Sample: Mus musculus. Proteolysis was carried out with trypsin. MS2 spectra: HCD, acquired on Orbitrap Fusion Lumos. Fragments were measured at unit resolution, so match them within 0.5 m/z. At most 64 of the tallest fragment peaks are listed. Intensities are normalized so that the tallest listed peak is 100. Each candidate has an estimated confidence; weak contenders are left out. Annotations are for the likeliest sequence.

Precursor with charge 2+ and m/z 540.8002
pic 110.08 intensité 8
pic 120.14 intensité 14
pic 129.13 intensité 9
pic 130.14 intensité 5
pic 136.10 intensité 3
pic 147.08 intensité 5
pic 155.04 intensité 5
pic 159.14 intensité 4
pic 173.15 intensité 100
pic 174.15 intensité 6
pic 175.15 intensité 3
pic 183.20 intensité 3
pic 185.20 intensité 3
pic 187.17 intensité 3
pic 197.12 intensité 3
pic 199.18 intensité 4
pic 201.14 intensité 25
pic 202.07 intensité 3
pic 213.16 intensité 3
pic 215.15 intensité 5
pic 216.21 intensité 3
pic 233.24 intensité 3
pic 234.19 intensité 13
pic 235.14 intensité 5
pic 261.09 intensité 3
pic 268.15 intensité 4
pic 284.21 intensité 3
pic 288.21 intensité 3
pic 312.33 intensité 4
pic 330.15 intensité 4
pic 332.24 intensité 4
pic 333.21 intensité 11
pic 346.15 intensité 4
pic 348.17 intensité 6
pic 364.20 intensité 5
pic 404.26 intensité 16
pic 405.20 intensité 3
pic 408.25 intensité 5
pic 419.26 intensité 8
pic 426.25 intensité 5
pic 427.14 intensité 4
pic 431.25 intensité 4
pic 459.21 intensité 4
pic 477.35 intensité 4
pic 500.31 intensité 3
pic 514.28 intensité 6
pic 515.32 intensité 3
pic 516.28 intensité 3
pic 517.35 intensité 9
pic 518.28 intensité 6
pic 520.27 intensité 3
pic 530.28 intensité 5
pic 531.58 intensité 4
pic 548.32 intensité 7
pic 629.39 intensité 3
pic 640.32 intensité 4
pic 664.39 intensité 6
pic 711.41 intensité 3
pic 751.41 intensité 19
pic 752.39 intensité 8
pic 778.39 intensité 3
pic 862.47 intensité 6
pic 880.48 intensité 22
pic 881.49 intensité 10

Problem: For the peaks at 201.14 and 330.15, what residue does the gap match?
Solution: They sit 129.01 apart, and that matches glutamate (E) (residue mass 129.04).

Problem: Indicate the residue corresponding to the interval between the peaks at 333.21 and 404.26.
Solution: Gap: 71.05 | Match: alanine (A) | Residue mass: 71.04

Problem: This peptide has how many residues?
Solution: Residues: 10.

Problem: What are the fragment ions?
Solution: 120.14 (imm. F) | 129.13 (y1-H2O) | 147.08 (y1) | 173.15 (a2) | 183.20 (b2-H2O) | 201.14 (b2) | 234.19 (y2) | 330.15 (b3) | 333.21 (y3) | 404.26 (y4) | 405.20 (y4 isotope) | 500.31 (y5-NH3) | 517.35 (y5) | 664.39 (y6) | 751.41 (y7) | 752.39 (y7 isotope) | 862.47 (y8-H2O) | 880.48 (y8) | 881.49 (y8 isotope)

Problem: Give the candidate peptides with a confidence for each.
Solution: SLESFIAVSK
Certainty: secure, 99%